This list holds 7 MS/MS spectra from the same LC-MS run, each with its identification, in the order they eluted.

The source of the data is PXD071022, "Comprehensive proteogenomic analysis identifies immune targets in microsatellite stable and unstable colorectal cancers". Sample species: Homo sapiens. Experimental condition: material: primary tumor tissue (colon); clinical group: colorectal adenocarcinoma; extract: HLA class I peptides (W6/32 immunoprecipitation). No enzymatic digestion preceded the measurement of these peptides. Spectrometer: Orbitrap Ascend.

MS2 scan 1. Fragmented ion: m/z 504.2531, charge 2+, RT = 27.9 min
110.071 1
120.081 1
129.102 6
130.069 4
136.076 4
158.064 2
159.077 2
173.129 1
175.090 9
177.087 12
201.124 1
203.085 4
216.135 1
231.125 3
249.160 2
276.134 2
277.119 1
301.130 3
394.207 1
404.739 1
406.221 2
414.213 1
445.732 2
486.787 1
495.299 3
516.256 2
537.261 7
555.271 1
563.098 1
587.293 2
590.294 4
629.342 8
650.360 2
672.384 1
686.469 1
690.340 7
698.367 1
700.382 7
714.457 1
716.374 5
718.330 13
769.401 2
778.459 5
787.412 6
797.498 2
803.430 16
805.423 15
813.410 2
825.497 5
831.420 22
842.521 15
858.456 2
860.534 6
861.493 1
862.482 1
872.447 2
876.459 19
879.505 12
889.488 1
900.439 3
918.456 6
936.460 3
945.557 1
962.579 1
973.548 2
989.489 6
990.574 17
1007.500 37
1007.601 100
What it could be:
1) MASKHYLSA (very high, 99%)
Taxon: Homo sapiens | Order taken from the database: S3-K4
Assignments: Imm-H = 110.07, Imm-Y = 136.08, y2-H2O = 159.08, a2 = 175.09, y2 = 177.09, b2 = 203.09, y7-H2O++ = 394.21, HYL internal = 414.21, SKHY internal = 516.26, b5-H2O = 537.26, b5 = 555.27, y5 = 590.29, a6 = 690.34, y6-H2O = 700.38, b6 = 718.33, y7-H2O = 787.41, a7 = 803.43, y7 = 805.42, b7-H2O = 813.41, b7 = 831.42, y8-H2O = 858.46, y8 = 876.46, b8-H2O = 900.44, b8 = 918.46, parent = 1007.50
Looks chimeric with: KTKRSIQF (2+), giving y5 = 650.36, y6 = 778.46, b7 = 842.52, y7 = 879.51

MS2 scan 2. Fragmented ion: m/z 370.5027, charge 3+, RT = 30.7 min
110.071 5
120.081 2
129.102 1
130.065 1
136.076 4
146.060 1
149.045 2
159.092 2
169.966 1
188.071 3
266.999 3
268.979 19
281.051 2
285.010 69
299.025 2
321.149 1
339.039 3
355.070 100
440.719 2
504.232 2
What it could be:
1) HATGHHYTW (high, 90%)
Taxon: Homo sapiens | Order taken from the database: H1-H5, Y7-W9
Assignments: Imm-H = 110.07, Imm-Y = 136.08, Imm-W = 159.09, b6++ = 321.15, b5 = 504.23

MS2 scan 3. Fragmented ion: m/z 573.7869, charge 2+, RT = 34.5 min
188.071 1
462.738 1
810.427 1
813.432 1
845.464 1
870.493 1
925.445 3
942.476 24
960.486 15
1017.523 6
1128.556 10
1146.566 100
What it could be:
1) ESRRVAQDW (high, 90%)
Taxon: Homo sapiens | Order taken from the database: S2-D8
Assignments: b8-H2O++ = 462.74, b7-NH3 = 810.43, b8-NH3 = 925.45, b8 = 942.48, y8 = 1017.52, parent = 1146.57

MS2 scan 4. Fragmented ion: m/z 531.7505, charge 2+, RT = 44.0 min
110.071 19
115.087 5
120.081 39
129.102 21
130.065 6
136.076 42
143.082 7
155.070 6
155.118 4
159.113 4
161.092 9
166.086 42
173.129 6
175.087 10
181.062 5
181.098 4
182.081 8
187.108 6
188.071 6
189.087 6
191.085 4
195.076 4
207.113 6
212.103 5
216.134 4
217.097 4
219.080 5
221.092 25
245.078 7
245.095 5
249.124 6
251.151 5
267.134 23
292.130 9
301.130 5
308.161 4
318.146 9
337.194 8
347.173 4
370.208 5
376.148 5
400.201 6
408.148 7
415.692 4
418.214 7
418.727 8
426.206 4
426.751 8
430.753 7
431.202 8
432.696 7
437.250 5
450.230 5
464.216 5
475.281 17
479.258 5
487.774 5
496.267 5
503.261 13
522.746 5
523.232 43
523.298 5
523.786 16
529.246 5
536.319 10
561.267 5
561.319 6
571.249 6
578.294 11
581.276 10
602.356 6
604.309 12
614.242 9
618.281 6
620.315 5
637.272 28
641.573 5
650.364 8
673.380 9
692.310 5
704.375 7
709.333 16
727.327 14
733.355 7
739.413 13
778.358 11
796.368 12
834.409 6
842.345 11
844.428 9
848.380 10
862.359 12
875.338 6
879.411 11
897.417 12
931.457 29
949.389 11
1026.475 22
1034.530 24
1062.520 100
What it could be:
1) MSKAYQSTF (very high, 99%)
Taxon: Homo sapiens | Order taken from the database: none
Assignments: Imm-F = 120.08, Imm-Y = 136.08, y1 = 166.09, a2 = 191.09, b2 = 219.08, y2-H2O = 249.12, y2 = 267.13, b3 = 347.17, b4-H2O = 400.20, b4 = 418.21, y4-H2O = 464.22, parent-H2O++ = 522.75, parent-NH3++ = 523.23, b5 = 581.28, b6-NH3 = 692.31, b6 = 709.33, b7-H2O = 778.36, b7 = 796.37, y7 = 844.43, b8-H2O = 879.41, b8 = 897.42, y8 = 931.46

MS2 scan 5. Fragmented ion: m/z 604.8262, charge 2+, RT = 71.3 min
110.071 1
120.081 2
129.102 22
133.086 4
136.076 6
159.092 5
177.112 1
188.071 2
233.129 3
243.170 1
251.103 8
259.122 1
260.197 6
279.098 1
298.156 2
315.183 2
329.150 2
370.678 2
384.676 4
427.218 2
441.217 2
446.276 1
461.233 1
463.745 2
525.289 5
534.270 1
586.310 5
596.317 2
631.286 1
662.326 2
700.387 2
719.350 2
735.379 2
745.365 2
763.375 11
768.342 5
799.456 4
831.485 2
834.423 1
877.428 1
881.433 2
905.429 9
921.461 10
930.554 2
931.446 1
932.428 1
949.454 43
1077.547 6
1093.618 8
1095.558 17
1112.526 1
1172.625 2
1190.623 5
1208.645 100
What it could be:
1) DYVRQTWKL (very high, 99%)
Taxon: Homo sapiens | Order taken from the database: none
Assignments: Imm-Y = 136.08, Imm-W = 159.09, y2-NH3 = 243.17, a2 = 251.10, b4-NH3++ = 259.12, y2 = 260.20, b2 = 279.10, y3 = 446.28, b4 = 534.27, parent-NH3++ = 596.32, b5 = 662.33, a6 = 735.38, b6-H2O = 745.37, b6 = 763.38, y6 = 831.49, a7 = 921.46, y7 = 930.55, b7-H2O = 931.45, b7-NH3 = 932.43, b7 = 949.45, b8 = 1077.55, y8 = 1093.62, parent = 1208.65

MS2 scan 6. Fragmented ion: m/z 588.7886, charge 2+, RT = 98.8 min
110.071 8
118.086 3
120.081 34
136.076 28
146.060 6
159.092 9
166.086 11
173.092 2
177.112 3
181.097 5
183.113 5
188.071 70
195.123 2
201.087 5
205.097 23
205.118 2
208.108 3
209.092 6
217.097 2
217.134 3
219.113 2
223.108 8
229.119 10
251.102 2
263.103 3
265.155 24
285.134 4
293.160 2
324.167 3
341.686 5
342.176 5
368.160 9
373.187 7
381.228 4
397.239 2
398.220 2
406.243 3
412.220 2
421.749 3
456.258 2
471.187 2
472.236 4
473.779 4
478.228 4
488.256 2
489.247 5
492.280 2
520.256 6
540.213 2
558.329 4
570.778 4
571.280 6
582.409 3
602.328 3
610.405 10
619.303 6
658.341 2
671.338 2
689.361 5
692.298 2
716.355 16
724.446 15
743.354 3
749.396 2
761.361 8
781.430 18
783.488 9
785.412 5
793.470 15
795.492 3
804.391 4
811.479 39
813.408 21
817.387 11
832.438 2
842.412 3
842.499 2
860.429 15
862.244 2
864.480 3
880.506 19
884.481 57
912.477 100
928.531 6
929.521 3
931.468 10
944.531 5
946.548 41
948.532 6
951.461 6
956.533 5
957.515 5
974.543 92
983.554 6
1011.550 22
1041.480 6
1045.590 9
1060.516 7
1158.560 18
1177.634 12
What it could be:
1) QPFDSIFHSV (high, 90%)
Taxon: Homo sapiens | Order taken from the database: Q1-P2
Assignments: Imm-H = 110.07, y1 = 118.09, Imm-F = 120.08, y2 = 205.12, b2-H2O = 208.11, b2-NH3 = 209.09, y3-H2O = 324.17, y3 = 342.18, b3 = 373.19, b4-NH3 = 471.19, b8-NH3++ = 478.23, y4 = 489.25, y5 = 602.33, y6 = 689.36, y7 = 804.39, b7-H2O = 817.39, y8 = 951.46, b9-H2O = 1041.48

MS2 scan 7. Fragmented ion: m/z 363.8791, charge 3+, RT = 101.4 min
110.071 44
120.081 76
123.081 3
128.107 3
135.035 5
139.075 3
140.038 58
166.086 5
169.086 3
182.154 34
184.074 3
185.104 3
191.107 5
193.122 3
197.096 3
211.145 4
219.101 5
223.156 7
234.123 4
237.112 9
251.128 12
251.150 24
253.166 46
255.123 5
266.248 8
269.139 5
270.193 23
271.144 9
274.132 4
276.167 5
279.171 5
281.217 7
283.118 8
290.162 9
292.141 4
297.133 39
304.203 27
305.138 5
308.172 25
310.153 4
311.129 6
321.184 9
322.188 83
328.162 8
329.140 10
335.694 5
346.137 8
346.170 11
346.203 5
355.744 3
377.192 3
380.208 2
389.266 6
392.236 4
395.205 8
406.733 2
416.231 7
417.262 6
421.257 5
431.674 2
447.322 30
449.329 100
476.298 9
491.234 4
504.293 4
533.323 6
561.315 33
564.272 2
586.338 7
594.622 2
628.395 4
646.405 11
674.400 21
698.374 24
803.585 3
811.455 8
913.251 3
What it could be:
1) LRFSGLHLF (very high, 99%)
Taxon: Homo sapiens | Order taken from the database: L1-R2
Assignments: Imm-H = 110.07, Imm-F = 120.08, y1 = 166.09, b2-NH3 = 253.17, b2 = 270.19, y2 = 279.17, GLH internal = 308.17, a3 = 389.27, SGLH internal = 395.21, y3 = 416.23, b3 = 417.26, GLHL internal = 421.26, a4 = 476.30, b4 = 504.29, a5 = 533.32, b5 = 561.32, y5 = 586.34, a6 = 646.41, b6 = 674.40, b7 = 811.46